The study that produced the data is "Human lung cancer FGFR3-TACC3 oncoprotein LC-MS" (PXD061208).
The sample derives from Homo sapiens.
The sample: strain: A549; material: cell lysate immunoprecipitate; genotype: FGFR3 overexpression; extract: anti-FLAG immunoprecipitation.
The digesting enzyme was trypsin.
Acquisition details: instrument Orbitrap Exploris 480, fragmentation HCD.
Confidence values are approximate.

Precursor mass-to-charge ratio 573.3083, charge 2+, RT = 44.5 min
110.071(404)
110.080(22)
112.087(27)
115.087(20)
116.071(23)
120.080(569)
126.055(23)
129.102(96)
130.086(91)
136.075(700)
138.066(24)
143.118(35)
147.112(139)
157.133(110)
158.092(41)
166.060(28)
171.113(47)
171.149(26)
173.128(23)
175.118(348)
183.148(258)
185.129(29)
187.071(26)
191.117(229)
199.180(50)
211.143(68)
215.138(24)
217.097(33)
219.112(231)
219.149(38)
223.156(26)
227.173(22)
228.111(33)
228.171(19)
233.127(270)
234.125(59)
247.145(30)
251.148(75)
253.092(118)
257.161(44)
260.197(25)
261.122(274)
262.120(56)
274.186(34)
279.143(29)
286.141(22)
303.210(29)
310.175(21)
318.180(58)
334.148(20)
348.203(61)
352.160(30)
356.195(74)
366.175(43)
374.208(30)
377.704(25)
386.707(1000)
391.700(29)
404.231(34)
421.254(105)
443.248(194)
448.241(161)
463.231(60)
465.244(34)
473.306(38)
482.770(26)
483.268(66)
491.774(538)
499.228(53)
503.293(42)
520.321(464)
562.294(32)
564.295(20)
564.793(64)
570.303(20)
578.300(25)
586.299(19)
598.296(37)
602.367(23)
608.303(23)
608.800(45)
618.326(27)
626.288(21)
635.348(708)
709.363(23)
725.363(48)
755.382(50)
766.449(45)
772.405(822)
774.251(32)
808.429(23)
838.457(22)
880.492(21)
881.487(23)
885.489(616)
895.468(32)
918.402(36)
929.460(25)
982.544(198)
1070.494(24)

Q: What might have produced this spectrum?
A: YPLHDVFVR (confidence 0.99)

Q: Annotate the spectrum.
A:
* 110.071 = immonium H
* 112.087 = immonium R-NH3
* 120.080 = immonium F
* 136.075 = immonium Y
* 158.092 = y1-NH3
* 175.118 = y1
* 183.148 = internal PL-CO
* 211.143 = internal PL
* 219.149 = internal VF-CO
* 223.156 = internal LH-CO
* 233.127 = a2
* 247.145 = internal VF
* 251.148 = internal LH
* 253.092 = internal HD
* 257.161 = y2-NH3
* 261.122 = b2
* 274.186 = y2
* 318.180 = y5^2+
* 348.203 = internal PLH
* 352.160 = internal HDV
* 356.195 = b3-H2O
* 366.175 = internal LHD
* 374.208 = b3
* 377.704 = y6-H2O^2+
* 386.707 = y6^2+
* 404.231 = y3-NH3
* 421.254 = y3
* 443.248 = y7^2+
* 463.231 = internal PLHD
* 465.244 = internal LHDV
* 482.770 = y8-H2O^2+
* 491.774 = y8^2+
* 499.228 = internal HDVF
* 503.293 = y4-NH3
* 520.321 = y4
* 562.294 = internal PLHDV
* 564.295 = precursor-H2O^2+
* 564.793 = precursor-NH3^2+
* 598.296 = a5
* 618.326 = y5-NH3
* 626.288 = b5
* 635.348 = y5
* 709.363 = internal PLHDVF
* 725.363 = b6
* 755.382 = y6-NH3
* 772.405 = y6
* 885.489 = y7
* 982.544 = y8

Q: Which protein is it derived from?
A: Small ribosomal subunit protein eS1 (RPS3A, P61247), residues 205 to 213.

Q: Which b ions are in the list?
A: b2, b3, b5 and b6.